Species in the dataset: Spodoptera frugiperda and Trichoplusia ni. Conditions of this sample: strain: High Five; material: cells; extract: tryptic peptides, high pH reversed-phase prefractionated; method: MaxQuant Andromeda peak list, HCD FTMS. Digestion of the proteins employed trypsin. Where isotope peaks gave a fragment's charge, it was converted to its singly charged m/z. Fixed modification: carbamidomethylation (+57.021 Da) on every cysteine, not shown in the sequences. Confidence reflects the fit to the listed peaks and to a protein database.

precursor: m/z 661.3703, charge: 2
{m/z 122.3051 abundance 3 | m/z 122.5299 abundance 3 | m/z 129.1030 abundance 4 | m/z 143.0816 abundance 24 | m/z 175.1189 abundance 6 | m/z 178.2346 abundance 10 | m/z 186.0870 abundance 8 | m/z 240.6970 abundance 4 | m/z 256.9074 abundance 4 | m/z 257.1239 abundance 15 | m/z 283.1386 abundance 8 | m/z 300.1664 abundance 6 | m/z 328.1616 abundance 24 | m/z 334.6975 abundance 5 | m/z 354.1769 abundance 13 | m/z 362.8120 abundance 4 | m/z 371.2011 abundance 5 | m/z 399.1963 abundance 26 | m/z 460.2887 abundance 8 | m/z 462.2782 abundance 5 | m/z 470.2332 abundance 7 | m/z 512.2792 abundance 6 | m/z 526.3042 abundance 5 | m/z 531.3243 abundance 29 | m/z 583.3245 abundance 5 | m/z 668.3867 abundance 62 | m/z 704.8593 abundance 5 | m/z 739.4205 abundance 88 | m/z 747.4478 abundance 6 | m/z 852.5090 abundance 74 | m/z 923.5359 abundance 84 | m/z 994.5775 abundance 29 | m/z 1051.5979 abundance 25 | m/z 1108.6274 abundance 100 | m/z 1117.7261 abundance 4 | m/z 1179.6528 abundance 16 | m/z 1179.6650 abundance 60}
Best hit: AAAGGAALAHATALR (confidence 0.99)
PTMs: none
Elemental formula: C56H96N20O17
Calculated monoisotopic mass: 1320.7262 Da
Bonds covered: 11 of 14
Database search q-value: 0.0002
From protein: N-alpha-acetyltransferase 16, NatA auxiliary subunit-like (LOC113500220, A0A7E5W959)
Position in protein: 194-208
Species: Trichoplusia ni
Order not shown by the fragments: T12-L14
Fragment assignments:
{m/z 122.3051 abundance 3 assignment ? | m/z 122.5299 abundance 3 assignment ? | m/z 129.1030 abundance 4 assignment ? | m/z 143.0816 abundance 24 assignment b2 | m/z 175.1189 abundance 6 assignment y1 | m/z 178.2346 abundance 10 assignment ? | m/z 186.0870 abundance 8 assignment int. AGG | m/z 240.6970 abundance 4 assignment ? | m/z 256.9074 abundance 4 assignment ? | m/z 257.1239 abundance 15 assignment int. AAGG | m/z 283.1386 abundance 8 assignment ? | m/z 300.1664 abundance 6 assignment a5 | m/z 328.1616 abundance 24 assignment b5 | m/z 334.6975 abundance 5 assignment ? | m/z 354.1769 abundance 13 assignment ? | m/z 362.8120 abundance 4 assignment ? | m/z 371.2011 abundance 5 assignment a6 | m/z 399.1963 abundance 26 assignment b6 | m/z 460.2887 abundance 8 assignment y4 | m/z 462.2782 abundance 5 assignment y9^2+ | m/z 470.2332 abundance 7 assignment b7 | m/z 512.2792 abundance 6 assignment ? | m/z 526.3042 abundance 5 assignment y11^2+ | m/z 531.3243 abundance 29 assignment y5 | m/z 583.3245 abundance 5 assignment b8 | m/z 668.3867 abundance 62 assignment y6 | m/z 704.8593 abundance 5 assignment ? | m/z 739.4205 abundance 88 assignment y7 | m/z 747.4478 abundance 6 assignment ? | m/z 852.5090 abundance 74 assignment y8 | m/z 923.5359 abundance 84 assignment y9 | m/z 994.5775 abundance 29 assignment y10 | m/z 1051.5979 abundance 25 assignment y11 | m/z 1108.6274 abundance 100 assignment y12 | m/z 1117.7261 abundance 4 assignment ? | m/z 1179.6528 abundance 16 assignment ? | m/z 1179.6650 abundance 60 assignment y13}